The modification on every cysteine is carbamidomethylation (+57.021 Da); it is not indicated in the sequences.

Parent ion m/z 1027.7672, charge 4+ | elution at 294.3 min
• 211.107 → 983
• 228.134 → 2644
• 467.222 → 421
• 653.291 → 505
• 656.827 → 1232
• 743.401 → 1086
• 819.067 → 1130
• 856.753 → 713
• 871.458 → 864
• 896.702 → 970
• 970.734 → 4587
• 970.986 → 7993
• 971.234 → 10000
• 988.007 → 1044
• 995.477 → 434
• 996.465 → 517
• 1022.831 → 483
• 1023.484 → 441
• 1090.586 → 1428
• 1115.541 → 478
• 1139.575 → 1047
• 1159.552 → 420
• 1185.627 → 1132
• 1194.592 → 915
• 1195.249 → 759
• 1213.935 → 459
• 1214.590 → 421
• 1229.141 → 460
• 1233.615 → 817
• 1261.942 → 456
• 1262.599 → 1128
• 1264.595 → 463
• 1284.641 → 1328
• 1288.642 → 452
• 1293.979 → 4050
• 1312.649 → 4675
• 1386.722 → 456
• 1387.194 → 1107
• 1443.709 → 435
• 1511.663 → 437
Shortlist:
#1 VQPSGGPAADQDVLGEESPLGKPAMLHLPSEQGAPETLQR at M+1 (75%)
#2 VQPSGGPAADQ(+0.98)DVLGEESPLGKPAMLHLPSEQGAPETLQR (15%)
From protein: NF-kappa-B essential modulator (IKBKG, Q9Y6K9); Protein positions: 14-53; Observed mass: 4107.040 Da (M+1 peak)
Fragment assignments under the best match: 743.401 y(6)+, 871.458 y(8)+, 1312.649 y(12)+, 656.827 y(12)++, 988.007 y(18)++, 1185.627 y(22)++, 1229.141 y(23)++, 1386.722 y(26)++, 1194.592 y(34)+++, 1293.979 y(38)+++, 970.734 y(38)++++, 228.134 b(2)+, 1115.541 b(23)++, 1284.641 y(24)-H2O++, 211.107 b(2)-NH3+, 467.222 int(PSGGPA), 970.986 y(38)++++ M+1, 971.234 y(38)++++ M+2

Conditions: Organism(s): Homo sapiens. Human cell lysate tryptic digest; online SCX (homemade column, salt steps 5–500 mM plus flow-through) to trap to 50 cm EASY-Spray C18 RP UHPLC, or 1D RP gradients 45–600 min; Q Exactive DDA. Conditions of this sample: material: cell lysate tryptic digest; method: 1D RP UHPLC-MS/MS, 600 min gradient. How were the ions fragmented? By HCD.